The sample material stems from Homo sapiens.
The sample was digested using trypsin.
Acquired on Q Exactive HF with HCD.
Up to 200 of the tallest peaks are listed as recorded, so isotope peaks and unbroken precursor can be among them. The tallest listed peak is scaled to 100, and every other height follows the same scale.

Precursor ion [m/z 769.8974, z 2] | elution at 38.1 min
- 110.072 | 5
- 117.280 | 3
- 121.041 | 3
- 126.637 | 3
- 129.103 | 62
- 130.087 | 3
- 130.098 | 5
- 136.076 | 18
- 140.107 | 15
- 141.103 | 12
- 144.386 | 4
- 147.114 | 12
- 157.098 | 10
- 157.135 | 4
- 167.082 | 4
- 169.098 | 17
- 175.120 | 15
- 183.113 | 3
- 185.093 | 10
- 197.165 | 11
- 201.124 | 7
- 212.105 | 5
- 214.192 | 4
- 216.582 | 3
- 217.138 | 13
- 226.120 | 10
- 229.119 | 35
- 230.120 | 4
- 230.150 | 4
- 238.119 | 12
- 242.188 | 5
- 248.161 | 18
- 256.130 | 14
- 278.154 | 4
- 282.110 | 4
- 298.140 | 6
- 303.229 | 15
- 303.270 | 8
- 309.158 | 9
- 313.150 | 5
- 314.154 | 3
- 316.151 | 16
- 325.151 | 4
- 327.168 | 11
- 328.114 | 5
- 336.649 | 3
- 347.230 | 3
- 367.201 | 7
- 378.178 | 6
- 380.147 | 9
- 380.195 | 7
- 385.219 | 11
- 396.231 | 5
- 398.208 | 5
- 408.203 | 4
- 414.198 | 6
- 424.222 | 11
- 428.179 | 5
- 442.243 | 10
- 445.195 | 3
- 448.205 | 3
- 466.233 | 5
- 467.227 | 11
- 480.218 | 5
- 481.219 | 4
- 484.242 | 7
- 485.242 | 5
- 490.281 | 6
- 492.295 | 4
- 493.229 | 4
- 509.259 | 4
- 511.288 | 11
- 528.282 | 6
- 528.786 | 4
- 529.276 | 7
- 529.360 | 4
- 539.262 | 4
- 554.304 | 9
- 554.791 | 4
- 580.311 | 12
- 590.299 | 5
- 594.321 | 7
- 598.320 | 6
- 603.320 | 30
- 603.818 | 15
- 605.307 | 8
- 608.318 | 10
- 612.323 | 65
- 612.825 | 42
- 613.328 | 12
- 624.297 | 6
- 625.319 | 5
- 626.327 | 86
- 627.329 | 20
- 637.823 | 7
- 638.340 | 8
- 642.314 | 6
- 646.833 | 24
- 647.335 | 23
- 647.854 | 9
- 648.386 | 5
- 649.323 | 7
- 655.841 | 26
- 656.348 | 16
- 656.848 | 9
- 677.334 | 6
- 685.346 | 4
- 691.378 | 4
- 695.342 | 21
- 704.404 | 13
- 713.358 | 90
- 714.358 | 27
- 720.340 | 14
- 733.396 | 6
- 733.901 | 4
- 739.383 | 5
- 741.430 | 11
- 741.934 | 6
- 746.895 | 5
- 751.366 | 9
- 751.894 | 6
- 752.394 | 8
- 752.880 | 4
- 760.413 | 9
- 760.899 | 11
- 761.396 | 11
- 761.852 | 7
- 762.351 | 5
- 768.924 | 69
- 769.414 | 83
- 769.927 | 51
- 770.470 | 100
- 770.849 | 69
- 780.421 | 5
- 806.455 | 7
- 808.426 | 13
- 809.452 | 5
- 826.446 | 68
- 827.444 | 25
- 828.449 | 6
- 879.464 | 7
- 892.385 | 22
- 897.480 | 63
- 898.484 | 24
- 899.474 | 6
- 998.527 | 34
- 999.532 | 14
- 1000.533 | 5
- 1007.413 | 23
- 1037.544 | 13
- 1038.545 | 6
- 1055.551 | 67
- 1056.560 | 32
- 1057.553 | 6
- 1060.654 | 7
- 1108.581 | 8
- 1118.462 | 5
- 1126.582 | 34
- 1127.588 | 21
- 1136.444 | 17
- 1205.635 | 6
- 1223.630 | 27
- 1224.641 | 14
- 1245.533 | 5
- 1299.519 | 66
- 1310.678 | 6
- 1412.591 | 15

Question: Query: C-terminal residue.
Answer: Residue: lysine (K).

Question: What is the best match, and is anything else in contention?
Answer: LDSPAGTALSPSGHTK 99%

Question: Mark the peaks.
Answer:
713.358,b8
626.327,y6
826.446,b9
1055.551,y11
612.323,y13 2+
897.480,y9
129.103,y1-H2O
612.825,y13 2+ 13C
229.119,b2
998.527,y10
1126.582,y12
1056.560,y11 13C
603.320,y13-H2O 2+
714.358,b8 13C
1223.630,y13
655.841,y14 2+
827.444,b9 13C
898.484,y9 13C
646.833,y14-H2O 2+
647.335,y14-H2O 2+ 13C
695.342,b8-H2O
1127.588,y12 13C
627.329,y6 13C
248.161,y2
169.098,int(PA)
656.348,y14 2+ 13C
316.151,b3
603.818,y13-H2O 2+ 13C
256.130,int(SPA)
999.532,y10 13C
1224.641,y13 13C
808.426,b9-H2O
1037.544,y11-H2O
141.103,int(PA-CO)
147.114,y1
238.119,int(SPA-H2O)
613.328,y13 2+ 13C2
511.288,int(PAGTAL)
327.168,int(PAGT)
760.899,precursor-H2O 2+
761.396,precursor-H2O 2+ 13C
385.219,y3
608.318,y6-H2O
442.243,y4
185.093,int(SP)
157.098,int(SP-CO)
226.120,int(PAG)
656.848,y14 2+ 13C2
1108.581,y12-H2O
201.124,a2
529.276,y5
484.242,b5
879.464,y9-H2O
1205.635,y13-H2O
624.297,b7-H2O
1310.678,y14
828.449,b9 13C2
642.314,b7
1038.545,y11-H2O 13C
298.140,b3-H2O
528.282,y11 2+
466.233,b5-H2O
110.072,imm H
480.218,int(PSGHT)
398.208,int(PAGTA)
313.150,int(SPAG)
1000.533,y10 13C2
528.786,y11 2+ 13C
230.120,b2 13C
554.791,y12-H2O 2+
230.150,y2-H2O
167.082,int(SP-H2O)
130.087,y1-NH3

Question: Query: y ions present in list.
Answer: y1, y2, y3, y4, y5, y6, y9, y10, y11, y12, y13 and y14.

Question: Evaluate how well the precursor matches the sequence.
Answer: Error +4.3 ppm vs. calculated m/z 769.8941.

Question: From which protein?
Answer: Pyrroline-5-carboxylate reductase 1, mitochondrial (PYCR1, P32322), residues 292 to 307.

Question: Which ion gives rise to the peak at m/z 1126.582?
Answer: The peak at m/z 1126.582 is assigned to y12, which represents the last 12 residues (AGTALSPSGHTK), charge 1+.